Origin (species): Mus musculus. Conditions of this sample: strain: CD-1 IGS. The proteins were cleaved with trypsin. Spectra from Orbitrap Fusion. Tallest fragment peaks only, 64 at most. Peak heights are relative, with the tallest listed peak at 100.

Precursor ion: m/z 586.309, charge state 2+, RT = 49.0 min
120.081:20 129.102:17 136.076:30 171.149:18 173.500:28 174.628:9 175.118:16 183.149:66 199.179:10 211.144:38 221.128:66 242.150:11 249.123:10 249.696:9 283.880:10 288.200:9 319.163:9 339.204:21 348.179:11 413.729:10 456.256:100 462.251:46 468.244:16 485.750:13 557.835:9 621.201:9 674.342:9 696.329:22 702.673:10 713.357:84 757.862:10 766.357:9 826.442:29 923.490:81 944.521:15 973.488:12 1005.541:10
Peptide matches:
#1 TFPIQEPPSR, probability 99%
Modified residues: none
Molecular formula: C53H82N14O16
Share of listed intensity explained: 72%
Species: Mus musculus
Measured neutral mass: 1170.603 Da
Stretches of unproven order: T1-F2, Q5-E6, P7-S9
Marked peaks:
mz,ion
120.081,imm F
175.118,y1
183.149,int. PI-CO
211.144,int. PI
221.128,a2
242.150,int. IQ
249.123,b2
339.204,int. PIQ
348.179,y6-H2O 2+
413.729,y7 2+
456.256,y4
462.251,y8 2+
468.244,int. PIQE
696.329,y6-NH3
713.357,y6
826.442,y7
923.490,y8